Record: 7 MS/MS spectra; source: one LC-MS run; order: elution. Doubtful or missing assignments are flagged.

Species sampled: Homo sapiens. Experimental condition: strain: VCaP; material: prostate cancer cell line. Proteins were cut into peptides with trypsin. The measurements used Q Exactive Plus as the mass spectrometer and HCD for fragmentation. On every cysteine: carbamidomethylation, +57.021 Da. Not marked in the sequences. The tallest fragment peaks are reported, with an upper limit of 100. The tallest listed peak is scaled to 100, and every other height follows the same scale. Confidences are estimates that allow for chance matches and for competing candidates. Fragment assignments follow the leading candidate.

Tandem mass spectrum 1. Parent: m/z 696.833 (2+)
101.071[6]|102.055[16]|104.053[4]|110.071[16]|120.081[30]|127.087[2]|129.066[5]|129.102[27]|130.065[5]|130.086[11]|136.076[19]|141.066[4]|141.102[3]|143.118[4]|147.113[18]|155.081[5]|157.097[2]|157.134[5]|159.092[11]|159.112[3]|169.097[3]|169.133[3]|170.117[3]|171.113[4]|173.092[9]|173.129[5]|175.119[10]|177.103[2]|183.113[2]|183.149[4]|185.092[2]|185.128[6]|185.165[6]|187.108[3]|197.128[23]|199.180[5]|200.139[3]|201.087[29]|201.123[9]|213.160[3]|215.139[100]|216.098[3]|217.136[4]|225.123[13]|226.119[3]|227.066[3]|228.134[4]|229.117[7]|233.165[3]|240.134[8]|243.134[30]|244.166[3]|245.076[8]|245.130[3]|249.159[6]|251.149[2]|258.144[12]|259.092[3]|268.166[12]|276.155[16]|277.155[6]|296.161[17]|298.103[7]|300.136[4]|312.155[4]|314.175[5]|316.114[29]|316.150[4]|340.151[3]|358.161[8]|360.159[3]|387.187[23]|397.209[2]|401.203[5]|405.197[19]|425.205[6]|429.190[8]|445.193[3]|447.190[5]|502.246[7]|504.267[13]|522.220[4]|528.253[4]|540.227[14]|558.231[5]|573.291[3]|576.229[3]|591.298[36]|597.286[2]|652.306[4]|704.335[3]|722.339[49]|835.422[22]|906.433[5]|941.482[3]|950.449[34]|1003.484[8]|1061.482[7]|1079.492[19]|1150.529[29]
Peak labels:
147.113 → y1 +K
276.155 → y2 +E
405.197 → y3 +E
504.267 → y4 +V
591.298 → y5 +S
722.339 → y6 +M
835.422 → y7 +I
950.449 → y8 +D
1079.492 → y9 +E
1150.529 → y10 +A
243.134 → b2 +EL
314.175 → b3 +A
129.102 → y1-H2O
130.086 → y1-NH3
258.144 → y2-H2O
387.187 → y3-H2O
573.291 → y5-H2O
704.335 → y6-H2O
1061.482 → y9-H2O
225.123 → b2-H2O
296.161 → b3-H2O
425.205 → b4-H2O
540.227 → b5-H2O
102.055 → a1
215.139 → a2
157.134 → int LA-CO
159.112 → int SV-CO
169.097 → int SV-H2O
173.092 → int AE-CO
185.128 → int LA
187.108 → int SV
201.087 → int AE
201.123 → int DI-CO
217.136 → int IM-CO
227.066 → int ED-H2O
229.117 → int DI
245.076 → int ED
245.130 → int IM
259.092 → int EE
298.103 → int AED-H2O
316.114 → int AED
316.150 → int SVE
340.151 → int EDI-H2O
358.161 → int EDI
360.159 → int DIM
445.193 → int SVEE
447.190 → int DIMS
104.053 → imm M
Peptide: ELAEDIMSVEEK (confidence 0.99)

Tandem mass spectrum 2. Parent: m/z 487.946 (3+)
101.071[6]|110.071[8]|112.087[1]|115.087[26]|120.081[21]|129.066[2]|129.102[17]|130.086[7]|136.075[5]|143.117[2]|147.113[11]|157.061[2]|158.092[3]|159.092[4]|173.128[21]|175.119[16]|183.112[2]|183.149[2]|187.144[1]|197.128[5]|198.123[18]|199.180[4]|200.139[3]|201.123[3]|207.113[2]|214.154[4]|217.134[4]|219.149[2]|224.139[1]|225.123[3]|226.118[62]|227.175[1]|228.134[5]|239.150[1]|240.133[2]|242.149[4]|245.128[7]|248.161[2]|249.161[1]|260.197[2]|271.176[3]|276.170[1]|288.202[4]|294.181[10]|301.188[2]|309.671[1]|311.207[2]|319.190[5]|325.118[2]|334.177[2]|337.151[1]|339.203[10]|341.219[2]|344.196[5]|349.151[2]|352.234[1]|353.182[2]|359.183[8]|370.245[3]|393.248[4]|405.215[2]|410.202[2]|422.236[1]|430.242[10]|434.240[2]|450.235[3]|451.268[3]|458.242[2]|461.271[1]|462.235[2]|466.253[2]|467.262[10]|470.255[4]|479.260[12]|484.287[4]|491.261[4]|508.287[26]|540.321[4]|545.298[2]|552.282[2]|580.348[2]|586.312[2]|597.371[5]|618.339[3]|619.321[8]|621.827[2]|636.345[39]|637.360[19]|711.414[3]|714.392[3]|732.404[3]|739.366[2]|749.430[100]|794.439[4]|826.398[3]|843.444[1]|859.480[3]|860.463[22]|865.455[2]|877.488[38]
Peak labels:
147.113 → y1 +K
294.181 → y2 +F
393.248 → y3 +V
197.128 → y3^2+
540.321 → y4 +F
319.190 → y5^2+ +P
865.455 → y7 +NN
370.245 → b3 +KQI
484.287 → b4 +N
597.371 → b5 +I
711.414 → b6 +N
129.102 → y1-H2O
130.086 → y1-NH3
276.170 → y2-H2O
239.150 → b2-H2O
240.133 → b2-NH3
120.081 → b2-H2O^2+
352.234 → b3-H2O
467.262 → b4-NH3
580.348 → b5-NH3
101.071 → imm Q
Peptide: KQININNPFVFK (confidence 0.99)

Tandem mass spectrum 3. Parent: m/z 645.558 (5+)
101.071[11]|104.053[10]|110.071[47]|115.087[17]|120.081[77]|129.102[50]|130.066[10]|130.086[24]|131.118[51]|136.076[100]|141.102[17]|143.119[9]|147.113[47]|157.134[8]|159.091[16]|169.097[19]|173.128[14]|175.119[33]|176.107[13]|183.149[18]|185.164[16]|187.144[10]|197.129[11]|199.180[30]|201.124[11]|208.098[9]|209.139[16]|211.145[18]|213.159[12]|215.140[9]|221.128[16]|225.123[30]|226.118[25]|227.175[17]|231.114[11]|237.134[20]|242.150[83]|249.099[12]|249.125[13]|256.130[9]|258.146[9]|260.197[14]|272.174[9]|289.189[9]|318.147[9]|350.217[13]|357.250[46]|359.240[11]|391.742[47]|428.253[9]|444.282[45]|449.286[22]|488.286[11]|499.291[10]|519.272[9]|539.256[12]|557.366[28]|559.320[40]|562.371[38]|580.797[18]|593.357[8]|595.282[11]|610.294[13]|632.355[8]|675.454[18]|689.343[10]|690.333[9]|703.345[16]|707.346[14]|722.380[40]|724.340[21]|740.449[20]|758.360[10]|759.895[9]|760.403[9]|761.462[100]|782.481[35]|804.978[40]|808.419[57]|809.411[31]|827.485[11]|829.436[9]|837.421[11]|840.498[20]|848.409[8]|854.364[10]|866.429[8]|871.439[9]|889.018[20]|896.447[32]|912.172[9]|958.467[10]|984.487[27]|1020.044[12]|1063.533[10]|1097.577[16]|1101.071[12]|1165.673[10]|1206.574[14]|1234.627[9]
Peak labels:
147.113 → y1 +K
260.197 → y2 +L
357.250 → y3 +P
444.282 → y4 +S
557.366 → y5 +I
782.481 → y7 +PQ
391.742 → y7^2+
761.462 → y13^2+
804.978 → y14^2+ +S
840.498 → y15^2+ +A
889.018 → y16^2+ +P
912.172 → y24^3+
242.150 → b2 +IQ
129.102 → y1-H2O
130.086 → y1-NH3
225.123 → b2-NH3
141.102 → int AP-CO
169.097 → int AP
173.128 → int SL-CO
183.149 → int PL-CO
201.124 → int SL
211.145 → int PL
221.128 → int FT-CO
226.118 → int PQ
231.114 → int FT-H2O
249.125 → int FT
256.130 → int PAS
258.146 → int KE
740.449 → int PLRPLY
101.071 → imm Q
110.071 → imm H
120.081 → imm F
136.076 → imm Y
Peptide: IQFTSLYHKEEAPASPLRPLYPQISPLK (confidence 0.90)

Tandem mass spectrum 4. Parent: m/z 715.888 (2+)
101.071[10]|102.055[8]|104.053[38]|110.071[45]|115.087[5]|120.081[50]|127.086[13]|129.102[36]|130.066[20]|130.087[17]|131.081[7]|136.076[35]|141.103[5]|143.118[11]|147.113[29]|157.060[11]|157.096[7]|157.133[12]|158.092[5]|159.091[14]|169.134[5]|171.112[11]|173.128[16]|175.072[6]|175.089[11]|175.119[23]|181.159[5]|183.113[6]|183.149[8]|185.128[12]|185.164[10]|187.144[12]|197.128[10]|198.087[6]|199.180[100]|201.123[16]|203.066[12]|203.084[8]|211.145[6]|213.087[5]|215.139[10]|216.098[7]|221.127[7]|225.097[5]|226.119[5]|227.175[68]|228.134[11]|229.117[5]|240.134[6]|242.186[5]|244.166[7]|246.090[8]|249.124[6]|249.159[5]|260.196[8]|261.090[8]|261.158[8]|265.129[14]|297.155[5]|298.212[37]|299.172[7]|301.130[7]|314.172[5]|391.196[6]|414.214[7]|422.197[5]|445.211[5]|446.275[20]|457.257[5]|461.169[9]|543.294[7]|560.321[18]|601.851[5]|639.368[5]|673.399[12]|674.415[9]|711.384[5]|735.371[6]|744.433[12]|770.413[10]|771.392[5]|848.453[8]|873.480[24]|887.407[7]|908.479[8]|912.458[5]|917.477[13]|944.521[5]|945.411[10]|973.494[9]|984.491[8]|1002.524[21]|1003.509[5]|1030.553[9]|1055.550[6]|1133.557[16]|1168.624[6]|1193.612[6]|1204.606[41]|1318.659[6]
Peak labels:
147.113 → y1 +K
260.196 → y2 +I
446.275 → y3 +W
560.321 → y4 +N
673.399 → y5 +L
744.433 → y6 +A
873.480 → y7 +E
1002.524 → y8 +E
1133.557 → y9 +M
1204.606 → y10 +A
227.175 → b2 +IL
298.212 → b3 +A
129.102 → y1-H2O
130.087 → y1-NH3
242.186 → y2-H2O
543.294 → y4-NH3
199.180 → a2
299.172 → int ALN
314.172 → int EAL
414.214 → int LNW
445.211 → int LAME
461.169 → int AMEE
102.055 → imm E
104.053 → imm M
159.091 → imm W
Peptide: ILAMEEALNWIK (confidence 0.99)

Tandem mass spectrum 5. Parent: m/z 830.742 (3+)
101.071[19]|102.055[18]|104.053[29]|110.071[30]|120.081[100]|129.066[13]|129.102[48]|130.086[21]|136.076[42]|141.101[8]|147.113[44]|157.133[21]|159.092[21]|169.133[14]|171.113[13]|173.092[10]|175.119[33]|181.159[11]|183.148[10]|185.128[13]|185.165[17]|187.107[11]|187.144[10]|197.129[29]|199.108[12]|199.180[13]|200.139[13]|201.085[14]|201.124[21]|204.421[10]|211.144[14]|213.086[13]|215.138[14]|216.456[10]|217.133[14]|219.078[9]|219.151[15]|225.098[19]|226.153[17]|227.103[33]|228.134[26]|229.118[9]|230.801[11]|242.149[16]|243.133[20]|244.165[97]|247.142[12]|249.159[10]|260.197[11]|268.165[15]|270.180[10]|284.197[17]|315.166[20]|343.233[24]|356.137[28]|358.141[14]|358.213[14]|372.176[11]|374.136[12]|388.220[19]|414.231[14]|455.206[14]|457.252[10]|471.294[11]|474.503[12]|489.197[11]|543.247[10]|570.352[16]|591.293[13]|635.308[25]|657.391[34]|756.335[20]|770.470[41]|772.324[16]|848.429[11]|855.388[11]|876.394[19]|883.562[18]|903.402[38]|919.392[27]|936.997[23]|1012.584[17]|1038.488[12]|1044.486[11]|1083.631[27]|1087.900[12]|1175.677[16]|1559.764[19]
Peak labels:
147.113 → y1 +K
244.165 → y2 +P
343.233 → y3 +V
471.294 → y4 +Q
570.352 → y5 +V
657.391 → y6 +S
770.470 → y7 +I
883.562 → y8 +I
1083.631 → y10 +AE
225.098 → b2 +SH
356.137 → b3 +M
455.206 → b4 +V
756.335 → b7 +SVD
903.402 → b8 +F
129.102 → y1-H2O
130.086 → y1-NH3
226.153 → y2-H2O
315.166 → int SVQ
358.141 → int PEM
414.231 → int SVQV
489.197 → int DFPE
101.071 → imm Q
102.055 → imm E
104.053 → imm M
110.071 → imm H
120.081 → imm F
Peptide: SHMVSVDFPEMM(ox)AEIISVQVPK (confidence 0.60) or SHMVSVDFPEM(ox)MAEIISVQVPK (confidence 0.35)

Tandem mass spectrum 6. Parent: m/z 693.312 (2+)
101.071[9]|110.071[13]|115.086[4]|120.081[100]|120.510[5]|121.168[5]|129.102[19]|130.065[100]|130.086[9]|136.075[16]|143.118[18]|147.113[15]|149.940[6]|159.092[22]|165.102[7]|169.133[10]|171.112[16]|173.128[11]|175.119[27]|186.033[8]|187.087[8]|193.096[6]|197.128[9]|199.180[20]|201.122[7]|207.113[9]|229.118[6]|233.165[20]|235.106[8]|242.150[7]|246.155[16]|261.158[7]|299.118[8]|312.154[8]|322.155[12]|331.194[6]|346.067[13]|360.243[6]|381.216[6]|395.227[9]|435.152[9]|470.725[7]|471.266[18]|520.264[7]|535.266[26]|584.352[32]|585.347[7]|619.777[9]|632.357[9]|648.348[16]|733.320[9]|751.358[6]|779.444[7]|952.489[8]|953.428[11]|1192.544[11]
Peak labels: none
Peptide: no reliable match

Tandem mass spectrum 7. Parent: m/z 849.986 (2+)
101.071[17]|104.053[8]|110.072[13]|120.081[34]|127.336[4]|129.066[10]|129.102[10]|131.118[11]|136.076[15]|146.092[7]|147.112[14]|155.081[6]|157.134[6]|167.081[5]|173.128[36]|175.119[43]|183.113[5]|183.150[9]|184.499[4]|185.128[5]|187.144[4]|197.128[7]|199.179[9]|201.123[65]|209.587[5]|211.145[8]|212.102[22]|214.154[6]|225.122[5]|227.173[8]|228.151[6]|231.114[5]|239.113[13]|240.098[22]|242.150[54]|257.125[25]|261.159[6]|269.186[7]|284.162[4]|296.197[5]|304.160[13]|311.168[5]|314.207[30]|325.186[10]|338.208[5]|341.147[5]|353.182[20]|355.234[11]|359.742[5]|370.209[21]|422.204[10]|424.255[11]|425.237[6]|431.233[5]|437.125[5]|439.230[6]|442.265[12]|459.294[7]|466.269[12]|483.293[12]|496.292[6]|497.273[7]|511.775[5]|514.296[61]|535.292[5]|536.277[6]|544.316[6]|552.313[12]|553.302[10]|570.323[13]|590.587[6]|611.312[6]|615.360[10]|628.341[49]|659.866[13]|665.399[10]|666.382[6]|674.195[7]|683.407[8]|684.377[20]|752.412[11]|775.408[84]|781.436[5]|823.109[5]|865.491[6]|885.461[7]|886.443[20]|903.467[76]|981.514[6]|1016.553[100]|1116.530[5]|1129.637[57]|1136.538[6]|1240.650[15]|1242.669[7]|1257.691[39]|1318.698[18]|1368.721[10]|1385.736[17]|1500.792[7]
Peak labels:
175.119 → y1 +R
304.160 → y2 +E
514.296 → y4 +PL
628.341 → y5 +N
775.408 → y6 +F
903.467 → y7 +Q
1016.553 → y8 +L
1129.637 → y9 +L
1257.691 → y10 +Q
201.123 → b2 +SL
314.207 → b3 +I
442.265 → b4 +Q
570.323 → b5 +Q
683.407 → b6 +L
496.292 → y4-H2O
497.273 → y4-NH3
611.312 → y5-NH3
885.461 → y7-H2O
886.443 → y7-NH3
1368.721 → y11-NH3
684.377 → y11-H2O^2+
183.113 → b2-H2O
296.197 → b3-H2O
424.255 → b4-H2O
425.237 → b4-NH3
552.313 → b5-H2O
553.302 → b5-NH3
665.399 → b6-H2O
666.382 → b6-NH3
173.128 → a2
183.150 → int PL-CO
199.179 → int LI-CO
211.145 → int PL
212.102 → int NP
214.154 → int IQ-CO
227.173 → int LI
242.150 → int IQ
257.125 → int QQ
325.186 → int NPL
355.234 → int LIQ
370.209 → int IQQ
483.293 → int LIQQ
101.071 → imm Q
120.081 → imm F
Peptide: SLIQQLLQFNPLER (confidence 0.99)